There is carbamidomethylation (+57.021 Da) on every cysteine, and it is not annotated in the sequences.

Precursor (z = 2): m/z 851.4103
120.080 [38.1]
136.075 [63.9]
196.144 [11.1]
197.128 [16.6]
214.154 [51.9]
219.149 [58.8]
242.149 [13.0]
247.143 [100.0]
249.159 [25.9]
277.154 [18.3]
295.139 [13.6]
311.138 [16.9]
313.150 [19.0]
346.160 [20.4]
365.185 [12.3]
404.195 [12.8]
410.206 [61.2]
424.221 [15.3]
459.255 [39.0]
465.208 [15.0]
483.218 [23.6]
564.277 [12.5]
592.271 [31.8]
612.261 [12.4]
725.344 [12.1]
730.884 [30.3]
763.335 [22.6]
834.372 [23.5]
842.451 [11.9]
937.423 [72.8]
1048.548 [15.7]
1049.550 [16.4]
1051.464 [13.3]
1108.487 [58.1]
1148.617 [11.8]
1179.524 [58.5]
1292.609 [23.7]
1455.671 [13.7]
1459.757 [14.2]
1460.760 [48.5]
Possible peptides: {"VFYLAGNPDIEHPET": 0.99}
Chemical formula: C78H112N18O25; Calculated monoisotopic mass: 1700.8046 Da; Matched intensity: 67%; Backbone bonds with an ion: 10 of 14; Termini: one end was not made by the enzyme; Order taken from the database: V1-F2, P8-D9, P13-T15
Peak annotations:
120.080 [38.1] imm(F)
136.075 [63.9] imm(Y)
196.144 [11.1] ?
197.128 [16.6] ?
214.154 [51.9] ?
219.149 [58.8] a2
242.149 [13.0] internal LAG
247.143 [100.0] b2
249.159 [25.9] internal YL-CO
277.154 [18.3] internal YL
295.139 [13.6] ?
311.138 [16.9] internal FY
313.150 [19.0] ?
346.160 [20.4] y3
365.185 [12.3] ?
404.195 [12.8] ?
410.206 [61.2] b3
424.221 [15.3] internal FYL
459.255 [39.0] ?
465.208 [15.0] y4-H2O
483.218 [23.6] y4
564.277 [12.5] ?
592.271 [31.8] internal PDIEH
612.261 [12.4] y5
725.344 [12.1] y6
730.884 [30.3] ?
763.335 [22.6] ?
834.372 [23.5] ?
842.451 [11.9] ?
937.423 [72.8] y8
1048.548 [15.7] ?
1049.550 [16.4] ?
1051.464 [13.3] y9
1108.487 [58.1] y10
1148.617 [11.8] ?
1179.524 [58.5] y11
1292.609 [23.7] y12
1455.671 [13.7] y13
1459.757 [14.2] ?
1460.760 [48.5] ?

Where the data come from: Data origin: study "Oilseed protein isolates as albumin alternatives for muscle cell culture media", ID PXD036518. Conditions of this sample: organism: Glycine max; material: soybean protein isolate; extract: alkaline extraction, acid precipitation, soluble at pH 7.2, ultrafiltration 3 kDa. Protein cleavage by trypsin. The instrument was Orbitrap Exploris 480, and the fragmentation method was HCD.